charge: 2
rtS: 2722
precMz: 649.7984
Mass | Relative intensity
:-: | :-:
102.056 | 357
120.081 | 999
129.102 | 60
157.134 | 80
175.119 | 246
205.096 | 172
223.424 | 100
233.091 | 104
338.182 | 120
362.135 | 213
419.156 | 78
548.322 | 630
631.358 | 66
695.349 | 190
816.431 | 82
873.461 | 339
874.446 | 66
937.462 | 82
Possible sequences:
1. (+27.99)-GFEGGQM(+15.99)PLYR [high]
Mods: formylation on the N-terminus and oxidation on M7
Formula: C57H83N15O18S
Calculated mass: 1297.5761 Da
Measured neutral mass: 1297.582 Da
Labelled peaks: 175.119 is y1 +R, 338.182 is y2 +Y, 548.322 is y4 +PL, 695.349 is y5 +M(+15.99), 937.462 is y8 +GGQ, 233.091 is b2 +(+27.99)-GF, 362.135 is b3 +E, 419.156 is b4 +G, 631.358 is y5-CH4SO, 873.461 is y8-CH4SO, 205.096 is a2, 102.056 is imm. E, 120.081 is imm. F

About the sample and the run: Proteins were subjected to digestion with trypsin. MS2 fragmentation method: HCD.